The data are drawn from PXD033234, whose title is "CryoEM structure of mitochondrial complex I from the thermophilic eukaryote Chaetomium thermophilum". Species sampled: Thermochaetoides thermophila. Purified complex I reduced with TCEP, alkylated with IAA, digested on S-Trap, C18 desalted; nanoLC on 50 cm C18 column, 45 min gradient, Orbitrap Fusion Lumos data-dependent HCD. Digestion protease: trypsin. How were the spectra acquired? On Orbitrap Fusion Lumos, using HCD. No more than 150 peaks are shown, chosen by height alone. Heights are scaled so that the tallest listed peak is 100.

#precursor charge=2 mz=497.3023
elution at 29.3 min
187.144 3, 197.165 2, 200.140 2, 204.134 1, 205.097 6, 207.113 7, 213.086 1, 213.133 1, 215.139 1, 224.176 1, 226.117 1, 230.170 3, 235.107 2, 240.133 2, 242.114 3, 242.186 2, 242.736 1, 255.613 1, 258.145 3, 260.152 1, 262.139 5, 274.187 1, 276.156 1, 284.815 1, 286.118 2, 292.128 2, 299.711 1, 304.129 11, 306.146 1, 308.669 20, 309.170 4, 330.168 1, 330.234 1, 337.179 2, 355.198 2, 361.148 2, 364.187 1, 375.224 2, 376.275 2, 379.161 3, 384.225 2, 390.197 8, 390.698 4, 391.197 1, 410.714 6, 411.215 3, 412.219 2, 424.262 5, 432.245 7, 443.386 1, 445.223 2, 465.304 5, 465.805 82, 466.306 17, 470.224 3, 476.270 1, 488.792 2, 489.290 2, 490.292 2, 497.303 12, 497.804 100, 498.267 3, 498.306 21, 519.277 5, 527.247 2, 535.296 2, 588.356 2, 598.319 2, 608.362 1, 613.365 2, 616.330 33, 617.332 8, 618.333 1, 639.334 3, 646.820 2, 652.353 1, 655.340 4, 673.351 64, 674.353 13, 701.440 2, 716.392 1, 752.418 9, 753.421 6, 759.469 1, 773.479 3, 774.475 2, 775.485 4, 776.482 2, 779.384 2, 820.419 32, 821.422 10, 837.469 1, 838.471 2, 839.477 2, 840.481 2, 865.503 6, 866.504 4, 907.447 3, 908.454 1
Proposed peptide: KLIYSLEK
P(correct): 90%
Runners-up: none
Modifications: none
Chemical formula: C47H80N10O13
Theoretical neutral mass: 992.5906 Da
Backbone bonds with an ion: 5 of 7
Protein match: SPX domain-containing protein (CTHT_0004940, G0RY04)
Position in protein: 141-148
Order not shown by the fragments: S5-L6, E7-K8
Matched peaks: 224.176 b2-H2O, 242.186 b2, 258.145 y2-H2O, 276.156 y2, 476.270 y4, 488.792 prec-NH3^2, 489.290 prec-NH3^2 isotope, 497.303 prec^2, 639.334 y5, 752.418 y6, 753.421 y6 isotope, 865.503 y7, 866.504 y7 isotope
Looks chimeric with: SSFGPSGLDK [z=2] - 262.139 y2, 375.224 y3, 379.161 b4, 432.245 y4, 519.277 y5, 616.330 y6, 673.351 y7, 820.419 y8, 907.447 y9